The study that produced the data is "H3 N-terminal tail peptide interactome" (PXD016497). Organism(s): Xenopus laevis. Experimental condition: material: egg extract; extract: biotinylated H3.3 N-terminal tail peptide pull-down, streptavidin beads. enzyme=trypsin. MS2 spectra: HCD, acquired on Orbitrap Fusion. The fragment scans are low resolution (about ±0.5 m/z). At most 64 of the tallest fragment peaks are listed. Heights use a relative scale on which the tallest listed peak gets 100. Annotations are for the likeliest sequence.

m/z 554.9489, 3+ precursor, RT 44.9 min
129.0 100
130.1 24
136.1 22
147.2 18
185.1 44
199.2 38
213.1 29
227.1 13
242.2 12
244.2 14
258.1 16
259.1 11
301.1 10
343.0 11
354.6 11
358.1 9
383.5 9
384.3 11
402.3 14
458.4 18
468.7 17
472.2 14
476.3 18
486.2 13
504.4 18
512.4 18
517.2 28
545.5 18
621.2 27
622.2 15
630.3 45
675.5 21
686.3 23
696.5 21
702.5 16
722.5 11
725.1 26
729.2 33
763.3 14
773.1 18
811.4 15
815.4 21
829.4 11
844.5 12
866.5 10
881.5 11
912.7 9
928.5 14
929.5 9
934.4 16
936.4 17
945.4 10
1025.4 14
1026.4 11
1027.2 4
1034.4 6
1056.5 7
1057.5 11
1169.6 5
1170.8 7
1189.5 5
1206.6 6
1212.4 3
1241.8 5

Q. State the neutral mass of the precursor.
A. 1661.825 Da, from (m/z − 1.00728) × 3.

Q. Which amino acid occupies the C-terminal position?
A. Residue: arginine (R).

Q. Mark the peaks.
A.
Y immonium: 136.1
b2: 258.1
a3: 301.1
y3: 402.3
y4: 517.2
b5: 621.2
y5: 630.3
b12-H2O++: 686.3
y7: 844.5
b8: 934.4
y8: 945.4

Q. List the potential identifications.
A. KEAEYPTDVLDQVR
Confidence: high, 99%
Other possibilities: none found

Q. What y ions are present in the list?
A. y3, y4, y5, y7 and y8.

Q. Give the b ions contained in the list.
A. b2, b5 and b8.

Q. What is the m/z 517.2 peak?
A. The peak at m/z 517.2 is y4: the last 4 residues (DQVR), charge 1+.